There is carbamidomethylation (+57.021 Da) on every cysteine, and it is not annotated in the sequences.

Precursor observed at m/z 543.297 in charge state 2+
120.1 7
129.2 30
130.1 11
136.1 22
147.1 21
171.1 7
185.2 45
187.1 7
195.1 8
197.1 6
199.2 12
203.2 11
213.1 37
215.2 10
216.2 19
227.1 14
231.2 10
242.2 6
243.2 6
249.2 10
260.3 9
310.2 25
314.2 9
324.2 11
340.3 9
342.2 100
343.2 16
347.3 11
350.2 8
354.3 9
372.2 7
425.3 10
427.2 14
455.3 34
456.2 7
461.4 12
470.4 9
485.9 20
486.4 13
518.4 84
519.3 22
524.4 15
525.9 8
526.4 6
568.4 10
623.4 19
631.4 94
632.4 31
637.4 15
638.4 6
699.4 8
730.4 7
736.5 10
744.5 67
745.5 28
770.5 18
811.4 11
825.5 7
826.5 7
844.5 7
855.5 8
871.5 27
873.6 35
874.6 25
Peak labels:
| m/z | ion |
|---|---|
| 147.1 | y1 |
| 260.3 | y2 |
| 347.3 | y3 |
| 461.4 | y4 |
| 518.4 | y5 |
| 631.4 | y6 |
| 744.5 | y7 |
| 873.6 | y8 |
| 485.9 | y9^2 |
| 213.1 | b2 |
| 342.2 | b3 |
| 455.3 | b4 |
| 568.4 | b5 |
| 826.5 | b8 |
| 129.2 | y1-H2O |
| 242.2 | y2-H2O |
| 855.5 | y8-H2O |
| 195.1 | b2-H2O |
| 324.2 | b3-H2O |
| 185.2 | a2 |
| 314.2 | a3 |
| 427.2 | a4 |
| 456.2 | b4+i |
| 519.3 | y5+i |
| 632.4 | y6+i |
| 745.5 | y7+i |
| 874.6 | y8+i |
Best match: DPELIGNSIK
Estimated confidence: high, 99%
Chemical formula: C47H80N12O17
Calculated mass: 1084.5764 Da
Intensity explained: 65%
Bonds covered: 9 of 9
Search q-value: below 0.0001

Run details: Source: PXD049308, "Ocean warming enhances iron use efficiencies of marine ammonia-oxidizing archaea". Source species: Nitrosopumilus maritimus SCM1. Sample details: strain: SCM1; material: whole cells; medium: trace metal clean medium with 1 mM ammonia. Proteolytic enzyme: trypsin. Recorded on Orbitrap Fusion. Fragments were measured at unit resolution, so match them within 0.5 m/z.